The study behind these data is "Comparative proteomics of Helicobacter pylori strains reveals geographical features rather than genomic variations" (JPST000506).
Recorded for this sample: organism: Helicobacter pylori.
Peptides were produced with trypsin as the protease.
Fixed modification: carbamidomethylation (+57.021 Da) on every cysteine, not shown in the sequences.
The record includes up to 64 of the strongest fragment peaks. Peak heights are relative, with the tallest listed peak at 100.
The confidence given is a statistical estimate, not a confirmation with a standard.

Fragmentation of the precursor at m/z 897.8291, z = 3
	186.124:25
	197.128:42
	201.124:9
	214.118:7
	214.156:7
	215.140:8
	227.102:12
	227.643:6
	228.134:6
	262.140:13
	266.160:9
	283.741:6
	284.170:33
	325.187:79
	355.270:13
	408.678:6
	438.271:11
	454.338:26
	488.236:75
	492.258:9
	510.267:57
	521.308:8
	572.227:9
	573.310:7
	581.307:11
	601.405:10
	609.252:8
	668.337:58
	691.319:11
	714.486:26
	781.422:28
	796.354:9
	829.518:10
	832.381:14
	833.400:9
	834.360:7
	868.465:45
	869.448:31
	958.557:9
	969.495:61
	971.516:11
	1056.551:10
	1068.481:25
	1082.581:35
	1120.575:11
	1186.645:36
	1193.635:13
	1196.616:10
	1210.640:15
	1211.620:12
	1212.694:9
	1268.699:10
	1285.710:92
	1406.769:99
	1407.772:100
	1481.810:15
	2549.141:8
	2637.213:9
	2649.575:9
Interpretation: KLIVFLN[+0.9840]ENNVPVQLTSISAPEHK
Certainty: 0.90
Could also be: nothing close
Molecular formula: C122H199N31O37
Monoisotopic mass: 2690.4643 Da
Precursor error: +0.4 ppm
Share of listed intensity explained: 70%
From protein: Bacterial non-heme ferritin (ftnA, P52093)
Interpreted peaks:
	186.124:25 [int(NV-CO)]
	197.128:42 [int(VP)]
	201.124:9 [int(SI)]
	214.118:7 [int(NV)]
	214.156:7 [none]
	215.140:8 [int(LT)]
	227.102:12 [int(PE)]
	227.643:6 [none]
	228.134:6 [int(VQ)]
	262.140:13 [none]
	266.160:9 [y2-H2O]
	283.741:6 [none]
	284.170:33 [y2]
	325.187:79 [int(PVQ)]
	355.270:13 [b3]
	408.678:6 [none]
	438.271:11 [int(PVQL)]
	454.338:26 [b4]
	488.236:75 [none]
	492.258:9 [y4-H2O]
	510.267:57 [y4]
	521.308:8 [none]
	572.227:9 [none]
	573.310:7 [none]
	581.307:11 [y5]
	601.405:10 [b5]
	609.252:8 [none]
	668.337:58 [y6]
	691.319:11 [none]
	714.486:26 [b6]
	781.422:28 [y7]
	796.354:9 [none]
	829.518:10 [b7]
	832.381:14 [none]
	833.400:9 [none]
	834.360:7 [none]
	868.465:45 [none]
	869.448:31 [none]
	958.557:9 [b8]
	969.495:61 [y9]
	971.516:11 [none]
	1056.551:10 [none]
	1068.481:25 [none]
	1082.581:35 [y10]
	1120.575:11 [none]
	1186.645:36 [b10]
	1193.635:13 [none]
	1196.616:10 [none]
	1210.640:15 [y11]
	1211.620:12 [none]
	1212.694:9 [none]
	1268.699:10 [b11-NH3]
	1285.710:92 [b11]
	1406.769:99 [y13]
	1407.772:100 [y13 13C]
	1481.810:15 [none]
	2549.141:8 [none]
	2637.213:9 [none]
	2649.575:9 [none]